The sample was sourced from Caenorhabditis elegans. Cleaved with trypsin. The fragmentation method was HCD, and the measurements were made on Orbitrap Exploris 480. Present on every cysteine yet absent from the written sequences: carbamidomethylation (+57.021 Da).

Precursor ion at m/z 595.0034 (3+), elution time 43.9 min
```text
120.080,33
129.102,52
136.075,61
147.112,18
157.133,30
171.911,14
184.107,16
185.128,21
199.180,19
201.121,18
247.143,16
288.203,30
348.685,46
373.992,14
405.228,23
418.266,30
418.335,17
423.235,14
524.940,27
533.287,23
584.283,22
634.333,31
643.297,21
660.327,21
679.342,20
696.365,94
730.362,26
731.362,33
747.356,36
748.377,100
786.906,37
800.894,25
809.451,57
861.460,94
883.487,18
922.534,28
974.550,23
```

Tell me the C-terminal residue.
Residue: lysine (K).

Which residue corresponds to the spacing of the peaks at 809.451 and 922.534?
The peaks are 113.083 apart, matching leucine or isoleucine (L/I) with residue mass 113.084.

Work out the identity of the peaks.
147.112 y1, 418.266 y4, 533.287 y5, 634.333 y6, 748.377 y7, 861.460 y8, 974.550 y9, 696.365 b6, 348.685 b6^2, 809.451 b7, 405.228 b7^2, 922.534 b8, 129.102 y1-H2O, 730.362 y7-H2O, 731.362 y7-NH3, 679.342 b6-NH3, 201.121 a2

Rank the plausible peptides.
DLKPQNLLINTN[Deamidated]GTLK
Match probability: 98%
Alternatives: -